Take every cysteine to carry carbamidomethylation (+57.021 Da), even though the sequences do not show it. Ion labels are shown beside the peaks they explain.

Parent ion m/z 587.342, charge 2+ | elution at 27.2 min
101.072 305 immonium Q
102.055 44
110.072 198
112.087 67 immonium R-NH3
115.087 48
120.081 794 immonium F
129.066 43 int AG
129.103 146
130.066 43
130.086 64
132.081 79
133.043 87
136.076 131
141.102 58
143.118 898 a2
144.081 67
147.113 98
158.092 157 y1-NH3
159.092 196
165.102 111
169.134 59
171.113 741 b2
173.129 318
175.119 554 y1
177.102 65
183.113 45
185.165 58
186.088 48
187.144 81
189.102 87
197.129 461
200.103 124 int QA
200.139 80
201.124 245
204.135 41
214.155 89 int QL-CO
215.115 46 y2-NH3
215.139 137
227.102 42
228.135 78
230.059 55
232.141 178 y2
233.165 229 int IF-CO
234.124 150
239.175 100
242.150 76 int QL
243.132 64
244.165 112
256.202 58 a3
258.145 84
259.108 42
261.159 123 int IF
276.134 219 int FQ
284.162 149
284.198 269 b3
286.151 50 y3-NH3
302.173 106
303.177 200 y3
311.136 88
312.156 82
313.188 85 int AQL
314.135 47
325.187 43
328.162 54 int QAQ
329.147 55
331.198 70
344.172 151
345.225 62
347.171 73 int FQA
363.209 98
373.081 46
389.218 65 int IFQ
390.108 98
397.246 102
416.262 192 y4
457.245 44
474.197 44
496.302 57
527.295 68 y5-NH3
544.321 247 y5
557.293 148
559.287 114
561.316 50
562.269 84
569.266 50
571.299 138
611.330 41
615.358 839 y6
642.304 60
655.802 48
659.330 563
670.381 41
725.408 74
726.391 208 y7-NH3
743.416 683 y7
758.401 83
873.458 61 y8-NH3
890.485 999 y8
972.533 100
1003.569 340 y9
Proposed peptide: AVIFQAQLAGR (confident)
Molecular formula: C53H88N16O14; Monoisotopic mass: 1172.6666 Da; Bonds covered: 9 of 10; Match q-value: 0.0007; Measured neutral mass: 1172.669 Da; Order not fixed by the main ion series: A1-V2
Further peaks fit a co-eluting peptide: TVTLVPGGLCR (2+), giving 201.12 -> b2; 302.17 -> b3; 659.33 -> y6; 758.40 -> y7; 972.53 -> y9

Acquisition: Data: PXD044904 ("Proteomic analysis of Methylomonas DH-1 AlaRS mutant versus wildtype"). Organism: Methylomonas sp. Protein cleavage by trypsin. Acquisition details: instrument Q Exactive Plus, fragmentation HCD.